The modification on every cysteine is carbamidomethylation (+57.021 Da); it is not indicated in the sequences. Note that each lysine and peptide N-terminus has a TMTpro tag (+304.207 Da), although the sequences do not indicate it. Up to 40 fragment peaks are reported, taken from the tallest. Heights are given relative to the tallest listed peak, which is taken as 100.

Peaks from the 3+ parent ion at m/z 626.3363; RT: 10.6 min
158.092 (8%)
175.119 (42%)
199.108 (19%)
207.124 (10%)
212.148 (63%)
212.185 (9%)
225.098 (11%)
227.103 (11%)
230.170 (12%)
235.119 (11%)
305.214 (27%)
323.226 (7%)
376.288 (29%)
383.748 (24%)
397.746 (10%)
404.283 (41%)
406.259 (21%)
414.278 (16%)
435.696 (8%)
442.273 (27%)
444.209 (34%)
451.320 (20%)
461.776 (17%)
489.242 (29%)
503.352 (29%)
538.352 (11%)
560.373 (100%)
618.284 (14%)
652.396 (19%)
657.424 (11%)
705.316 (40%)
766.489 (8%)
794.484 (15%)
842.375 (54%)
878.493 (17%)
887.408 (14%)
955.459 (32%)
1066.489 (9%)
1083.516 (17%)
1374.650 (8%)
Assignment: VVGPHQLHSEANER [99%]
Mods: only the fixed ones
Molecular formula: C74[13C]7H130N24[15N]2O25
Calculated monoisotopic mass: 1875.9876 Da
Error: -0.3 ppm
Share of listed intensity explained: 63%
Cleavages seen: 11 of 13
Observed mass: 1875.987 Da
Peak labels: 175.119: y1 | 489.242: y4 | 618.284: y5 | 705.316: y6 | 842.375: y7 | 955.459: y8 | 1083.516: y9 | 1374.650: y12 | 404.283: b1 | 503.352: b2 | 560.373: b3 | 657.424: b4 | 794.484: b5 | 397.746: b5^2+ | 461.776: b6^2+ | 158.092: y1-NH3 | 1066.489: y9-NH3 | 376.288: a1 | 766.489: a5 | 207.124: PH-CO internal | 225.098: HS internal | 235.119: PH internal | 305.214: tag ion

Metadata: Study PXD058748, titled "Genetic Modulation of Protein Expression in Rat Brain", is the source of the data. Organism of origin: Rattus norvegicus. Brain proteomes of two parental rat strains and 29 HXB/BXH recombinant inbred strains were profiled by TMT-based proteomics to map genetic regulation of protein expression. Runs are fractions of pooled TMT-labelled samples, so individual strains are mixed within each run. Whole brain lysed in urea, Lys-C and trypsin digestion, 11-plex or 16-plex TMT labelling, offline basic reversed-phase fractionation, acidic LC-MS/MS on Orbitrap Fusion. The sample: material: whole brain. Protein cleavage by trypsin. Spectra from Orbitrap Fusion, fragmentation method HCD.